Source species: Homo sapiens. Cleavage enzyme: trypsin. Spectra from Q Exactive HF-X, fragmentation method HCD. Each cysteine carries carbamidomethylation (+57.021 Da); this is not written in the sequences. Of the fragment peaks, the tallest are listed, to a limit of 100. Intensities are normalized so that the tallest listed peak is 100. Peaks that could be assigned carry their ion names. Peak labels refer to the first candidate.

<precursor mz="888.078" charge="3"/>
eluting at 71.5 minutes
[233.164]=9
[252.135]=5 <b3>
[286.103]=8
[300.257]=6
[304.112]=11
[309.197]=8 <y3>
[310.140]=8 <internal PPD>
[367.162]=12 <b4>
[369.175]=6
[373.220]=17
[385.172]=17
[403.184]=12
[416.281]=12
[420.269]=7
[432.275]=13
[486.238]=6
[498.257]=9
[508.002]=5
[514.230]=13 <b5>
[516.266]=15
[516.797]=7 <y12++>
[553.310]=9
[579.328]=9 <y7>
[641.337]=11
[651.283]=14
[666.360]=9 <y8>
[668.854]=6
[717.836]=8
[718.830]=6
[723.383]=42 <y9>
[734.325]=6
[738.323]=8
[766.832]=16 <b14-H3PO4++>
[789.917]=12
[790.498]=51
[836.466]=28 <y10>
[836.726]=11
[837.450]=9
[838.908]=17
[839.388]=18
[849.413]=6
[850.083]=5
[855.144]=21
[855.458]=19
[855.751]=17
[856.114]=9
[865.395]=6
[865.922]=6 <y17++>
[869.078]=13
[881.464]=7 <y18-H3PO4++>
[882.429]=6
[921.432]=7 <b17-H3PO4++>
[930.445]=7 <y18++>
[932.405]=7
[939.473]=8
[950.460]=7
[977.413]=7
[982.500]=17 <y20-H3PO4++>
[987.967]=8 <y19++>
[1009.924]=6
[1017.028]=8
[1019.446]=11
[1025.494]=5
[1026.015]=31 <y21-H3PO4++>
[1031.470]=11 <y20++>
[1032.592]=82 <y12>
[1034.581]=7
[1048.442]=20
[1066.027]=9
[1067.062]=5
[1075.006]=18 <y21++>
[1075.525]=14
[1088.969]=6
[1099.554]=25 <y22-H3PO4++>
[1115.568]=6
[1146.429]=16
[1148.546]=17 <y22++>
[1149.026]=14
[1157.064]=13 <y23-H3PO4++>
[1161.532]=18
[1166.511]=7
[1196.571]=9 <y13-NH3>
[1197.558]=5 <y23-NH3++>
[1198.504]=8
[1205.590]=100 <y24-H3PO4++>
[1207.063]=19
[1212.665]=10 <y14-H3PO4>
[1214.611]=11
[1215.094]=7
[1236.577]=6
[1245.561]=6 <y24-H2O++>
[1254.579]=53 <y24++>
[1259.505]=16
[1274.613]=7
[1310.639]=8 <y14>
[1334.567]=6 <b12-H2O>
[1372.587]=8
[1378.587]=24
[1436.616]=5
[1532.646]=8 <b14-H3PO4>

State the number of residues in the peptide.
The peptide has 26 residues.

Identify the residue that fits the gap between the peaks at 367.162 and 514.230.
Peak-to-peak difference 147.068; matches phenylalanine (F), residue mass 147.068.

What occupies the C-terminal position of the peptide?
Arginine, symbol R.

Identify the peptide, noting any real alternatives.
GPPDFSSDEER[+6.0201]EPT[+79.9663]PVLGSGAAAAGR[+6.0201]
Assignment confidence: near certain